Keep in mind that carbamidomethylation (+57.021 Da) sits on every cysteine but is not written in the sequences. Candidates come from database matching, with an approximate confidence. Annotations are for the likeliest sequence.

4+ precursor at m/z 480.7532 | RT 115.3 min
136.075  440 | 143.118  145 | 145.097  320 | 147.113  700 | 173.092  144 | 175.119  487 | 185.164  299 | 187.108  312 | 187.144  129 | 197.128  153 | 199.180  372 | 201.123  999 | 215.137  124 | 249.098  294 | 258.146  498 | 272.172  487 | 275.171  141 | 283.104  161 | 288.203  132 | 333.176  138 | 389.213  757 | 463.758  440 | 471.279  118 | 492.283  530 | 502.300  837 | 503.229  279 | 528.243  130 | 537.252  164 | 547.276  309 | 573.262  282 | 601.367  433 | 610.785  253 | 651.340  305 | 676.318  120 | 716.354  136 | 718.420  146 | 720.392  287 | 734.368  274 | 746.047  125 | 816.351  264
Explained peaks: {"147.113": "y1", "258.146": "y2-NH3", "275.171": "y2", "389.213": "y3", "502.300": "y4", "503.229": "b4", "528.243": "b9-H2O++", "537.252": "b9++", "601.367": "y5", "610.785": "b10++", "816.351": "b7"}
Candidate: KVCDTPDKEFVVINQK (0.99)
PTMs: only the fixed ones; Molecular formula: C84H138N22O27S; Monoisotopic mass: 1918.9822 Da; Precursor error: +0.8 ppm; Matched intensity: 35%; Bonds covered: 9 of 15; Protein match: T-complex protein 1 subunit zeta (TRIADDRAFT_38421, B3SAN6); Protein positions: 280-295; Precursor neutral mass: 1918.984 Da

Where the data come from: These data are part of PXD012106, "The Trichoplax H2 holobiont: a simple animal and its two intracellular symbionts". Source organism: Trichoplax sp. H2. Sample conditions: material: whole animals. Proteolysis: trypsin. Peptides were fragmented with HCD and the spectra were recorded on Q Exactive.